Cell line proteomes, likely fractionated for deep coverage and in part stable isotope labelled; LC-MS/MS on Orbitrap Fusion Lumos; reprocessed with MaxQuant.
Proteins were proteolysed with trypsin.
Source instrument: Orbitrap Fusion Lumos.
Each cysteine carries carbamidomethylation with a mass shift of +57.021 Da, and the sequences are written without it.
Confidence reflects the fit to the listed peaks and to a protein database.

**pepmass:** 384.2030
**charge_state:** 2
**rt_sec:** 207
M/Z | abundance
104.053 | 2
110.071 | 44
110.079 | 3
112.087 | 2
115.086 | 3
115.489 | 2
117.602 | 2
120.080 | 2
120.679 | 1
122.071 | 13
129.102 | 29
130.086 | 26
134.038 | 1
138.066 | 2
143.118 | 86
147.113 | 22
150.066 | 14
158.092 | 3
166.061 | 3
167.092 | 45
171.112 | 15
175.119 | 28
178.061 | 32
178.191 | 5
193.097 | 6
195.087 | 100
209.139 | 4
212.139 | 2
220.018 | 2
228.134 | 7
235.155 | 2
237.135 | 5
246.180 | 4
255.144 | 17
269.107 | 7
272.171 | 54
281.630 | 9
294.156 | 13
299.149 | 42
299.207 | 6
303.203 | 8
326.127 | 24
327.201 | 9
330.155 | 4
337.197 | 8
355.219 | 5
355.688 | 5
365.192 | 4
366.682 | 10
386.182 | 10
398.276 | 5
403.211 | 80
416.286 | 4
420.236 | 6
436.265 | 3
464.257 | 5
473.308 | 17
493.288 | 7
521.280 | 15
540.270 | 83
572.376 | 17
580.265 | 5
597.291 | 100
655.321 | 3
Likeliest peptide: GLGHMPR
Assignment confidence: near certain
Modifications: none
Chemical formula: C32H54N12O8S
Monoisotopic mass: 766.3908 Da
Error: +0.8 ppm
Matched intensity: 70%
Assignments: 104.053 Imm-M, 110.071 Imm-H, 112.087 Imm-R-NH3, 143.118 a2, 158.092 y1-NH3, 167.092 GH-CO internal, 171.112 b2, 175.119 y1, 195.087 GH internal, 228.134 b3, 255.144 y2-NH3, 269.107 HM internal, 272.171 y2, 299.149 y5++, 326.127 GHM internal, 337.197 a4, 355.688 y6++, 365.192 b4, 386.182 y3-NH3, 403.211 y3, 540.270 y4, 580.265 y5-NH3, 597.291 y5